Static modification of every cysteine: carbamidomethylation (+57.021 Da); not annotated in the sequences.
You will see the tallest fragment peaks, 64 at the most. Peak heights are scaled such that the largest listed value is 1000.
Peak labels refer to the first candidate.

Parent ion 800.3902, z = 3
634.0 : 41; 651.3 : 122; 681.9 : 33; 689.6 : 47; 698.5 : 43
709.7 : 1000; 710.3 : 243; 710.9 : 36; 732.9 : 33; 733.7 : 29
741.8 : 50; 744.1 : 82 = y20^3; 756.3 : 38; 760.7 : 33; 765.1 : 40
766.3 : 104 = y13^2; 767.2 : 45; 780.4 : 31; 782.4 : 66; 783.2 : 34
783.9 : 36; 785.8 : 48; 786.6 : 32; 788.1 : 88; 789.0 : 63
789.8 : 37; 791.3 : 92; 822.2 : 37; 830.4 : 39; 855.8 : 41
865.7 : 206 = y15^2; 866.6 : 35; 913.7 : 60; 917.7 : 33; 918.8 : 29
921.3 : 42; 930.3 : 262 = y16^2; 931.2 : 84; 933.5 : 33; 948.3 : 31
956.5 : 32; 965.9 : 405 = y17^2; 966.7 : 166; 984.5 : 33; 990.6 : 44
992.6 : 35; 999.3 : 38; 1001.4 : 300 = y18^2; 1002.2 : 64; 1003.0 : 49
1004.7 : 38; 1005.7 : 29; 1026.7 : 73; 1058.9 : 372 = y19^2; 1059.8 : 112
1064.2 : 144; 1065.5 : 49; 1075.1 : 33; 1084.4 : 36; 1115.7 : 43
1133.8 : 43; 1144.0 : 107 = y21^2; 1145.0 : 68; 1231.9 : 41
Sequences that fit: {"LGLDAAEAQHLM[Oxidation]ESLDW[Dioxidation]PGAVK": "uncertain", "IGLDAAEAQHLM[Oxidation]ESLDW[Dioxidation]PGAVK": "uncertain"}
Mass alone cannot separate the I and L versions.
Neutral mass: 2398.149 Da

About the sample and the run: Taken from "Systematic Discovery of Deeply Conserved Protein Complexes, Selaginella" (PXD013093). The biological source of the sample is Selaginella moellendorffii. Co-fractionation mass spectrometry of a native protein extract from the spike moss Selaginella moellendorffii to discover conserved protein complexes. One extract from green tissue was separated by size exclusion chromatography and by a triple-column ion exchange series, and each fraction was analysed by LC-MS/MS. Peptides were generated by digestion with trypsin. MS used: Orbitrap Fusion Lumos. The fragment scans are low resolution (about ±0.5 m/z).